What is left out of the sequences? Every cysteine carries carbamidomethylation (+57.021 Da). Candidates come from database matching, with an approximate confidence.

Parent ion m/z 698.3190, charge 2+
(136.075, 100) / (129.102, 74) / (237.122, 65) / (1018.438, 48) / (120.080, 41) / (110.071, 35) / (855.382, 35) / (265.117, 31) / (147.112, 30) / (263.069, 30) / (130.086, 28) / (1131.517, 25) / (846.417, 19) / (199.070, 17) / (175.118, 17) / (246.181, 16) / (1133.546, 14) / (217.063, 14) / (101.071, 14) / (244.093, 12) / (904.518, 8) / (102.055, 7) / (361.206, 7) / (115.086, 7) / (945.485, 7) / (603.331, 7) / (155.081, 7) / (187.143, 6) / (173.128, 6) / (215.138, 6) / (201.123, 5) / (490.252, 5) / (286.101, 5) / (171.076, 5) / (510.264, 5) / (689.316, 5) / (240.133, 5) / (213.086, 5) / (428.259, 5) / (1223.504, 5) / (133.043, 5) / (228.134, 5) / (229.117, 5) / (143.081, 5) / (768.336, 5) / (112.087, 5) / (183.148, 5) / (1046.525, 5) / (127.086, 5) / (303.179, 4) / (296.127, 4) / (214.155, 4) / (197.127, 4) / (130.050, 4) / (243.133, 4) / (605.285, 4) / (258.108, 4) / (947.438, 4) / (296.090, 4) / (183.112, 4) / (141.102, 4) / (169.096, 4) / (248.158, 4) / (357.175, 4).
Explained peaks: 175.118 -> y1 +R | 605.285 -> y5 | 768.336 -> y6 +Y | 855.382 -> y7 +S | 1018.438 -> y8 +Y | 1131.517 -> y9 +I | 265.117 -> b2 +TY | 237.122 -> a2 | 689.316 -> parent-H2O²⁺ | 101.071 -> immonium Q | 112.087 -> immonium R-NH3 | 136.075 -> immonium Y
Sequence: TYIYSYNQMGR - 99%
Mods: none
Matched intensity: 40%
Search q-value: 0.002
Protein match: Teneurin-a (MEDL_68533, A0A8S3VRM1)
Observed mass: 1394.623 Da

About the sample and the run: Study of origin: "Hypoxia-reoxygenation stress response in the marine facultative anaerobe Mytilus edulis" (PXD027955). In terms of species, the sample is from Mytilus edulis. Protease used: trypsin. Analysis was carried out on Q Exactive.